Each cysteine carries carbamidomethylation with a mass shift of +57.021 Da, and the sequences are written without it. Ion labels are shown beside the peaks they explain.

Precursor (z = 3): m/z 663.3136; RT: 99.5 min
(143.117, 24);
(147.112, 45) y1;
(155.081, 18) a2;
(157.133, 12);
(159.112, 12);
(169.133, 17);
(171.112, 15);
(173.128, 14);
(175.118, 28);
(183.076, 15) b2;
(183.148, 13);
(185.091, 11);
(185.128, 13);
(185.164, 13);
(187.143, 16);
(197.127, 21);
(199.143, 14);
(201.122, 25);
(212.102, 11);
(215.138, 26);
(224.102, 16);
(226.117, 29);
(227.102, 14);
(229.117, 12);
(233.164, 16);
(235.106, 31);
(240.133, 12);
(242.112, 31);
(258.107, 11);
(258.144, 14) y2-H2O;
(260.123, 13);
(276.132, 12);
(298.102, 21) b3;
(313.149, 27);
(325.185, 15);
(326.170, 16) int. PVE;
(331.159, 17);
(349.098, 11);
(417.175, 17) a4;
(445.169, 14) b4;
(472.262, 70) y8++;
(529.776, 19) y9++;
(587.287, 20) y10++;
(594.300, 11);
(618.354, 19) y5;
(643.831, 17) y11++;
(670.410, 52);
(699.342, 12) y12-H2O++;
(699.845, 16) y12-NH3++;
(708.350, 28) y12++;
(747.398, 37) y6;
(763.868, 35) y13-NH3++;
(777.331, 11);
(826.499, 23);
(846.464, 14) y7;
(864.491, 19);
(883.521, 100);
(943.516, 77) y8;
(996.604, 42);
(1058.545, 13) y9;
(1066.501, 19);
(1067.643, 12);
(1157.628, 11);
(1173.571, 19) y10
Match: (pyro)-QADFQELDDPVESRVEK (prob. 99%)
Elemental formula: C85H130N22O33; Calculated monoisotopic mass: 1986.9171 Da; Matched intensity: 39%; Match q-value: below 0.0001; Organism: Sparus aurata; Observed mass: 1986.919 Da; Order not shown by the fragments: Q1-A2, S13-E16

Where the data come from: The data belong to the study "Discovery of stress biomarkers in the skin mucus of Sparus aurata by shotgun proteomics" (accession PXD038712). Material from Sparus aurata was analysed. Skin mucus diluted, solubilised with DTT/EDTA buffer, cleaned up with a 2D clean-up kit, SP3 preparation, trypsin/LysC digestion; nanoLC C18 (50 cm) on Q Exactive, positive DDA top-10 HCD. Experimental condition: material: skin mucus; treatment: hypoxia. Proteins were proteolysed with trypsin. Data acquired on Q Exactive.